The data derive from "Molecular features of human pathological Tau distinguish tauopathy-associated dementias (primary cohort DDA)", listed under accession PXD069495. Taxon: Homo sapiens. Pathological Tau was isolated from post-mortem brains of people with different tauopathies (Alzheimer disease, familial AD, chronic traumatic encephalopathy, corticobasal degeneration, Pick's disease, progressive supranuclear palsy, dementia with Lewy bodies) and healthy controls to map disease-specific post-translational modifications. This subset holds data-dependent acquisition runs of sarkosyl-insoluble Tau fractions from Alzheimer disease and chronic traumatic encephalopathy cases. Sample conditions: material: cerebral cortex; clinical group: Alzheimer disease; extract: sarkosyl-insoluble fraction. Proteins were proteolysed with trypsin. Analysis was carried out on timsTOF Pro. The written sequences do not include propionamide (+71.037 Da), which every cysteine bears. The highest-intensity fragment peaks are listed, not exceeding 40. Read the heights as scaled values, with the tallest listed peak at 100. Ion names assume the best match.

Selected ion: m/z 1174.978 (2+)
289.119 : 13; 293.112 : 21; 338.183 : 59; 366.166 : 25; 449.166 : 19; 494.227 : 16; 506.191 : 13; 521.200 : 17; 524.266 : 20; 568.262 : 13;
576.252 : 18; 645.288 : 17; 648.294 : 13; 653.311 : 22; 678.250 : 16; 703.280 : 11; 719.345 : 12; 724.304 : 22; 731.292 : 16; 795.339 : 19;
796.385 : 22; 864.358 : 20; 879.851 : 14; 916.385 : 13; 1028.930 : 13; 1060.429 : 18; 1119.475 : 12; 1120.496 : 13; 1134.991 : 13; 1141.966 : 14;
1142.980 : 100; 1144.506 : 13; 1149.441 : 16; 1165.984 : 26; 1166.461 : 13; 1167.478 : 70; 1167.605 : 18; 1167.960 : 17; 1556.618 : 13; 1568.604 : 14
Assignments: y(2) +YR at 338.183 | y(3) +W at 524.266 | y(4) +E at 653.311 | y(8) at 1119.475 | y(17)++ at 1060.429 | b(6) at 724.304 | b(7) +A at 795.339 | b(8)-H2O at 864.358 | precursor-H2O++ at 1165.984 | precursor-NH3++ at 1166.461
Leading candidate: TQYEAMASSNM(ox)HEAEEWYR
ID confidence: 0.90
Modified residues: oxidation on M11
Formula: C99H141N27O36S2
Share of listed intensity explained: 28%
Cleavages seen: 7 of 18
Measured neutral mass: 2347.941 Da
Order taken from the database: T1-Q2, Y3-M6, S8-M11, H12-E15, Y18-R19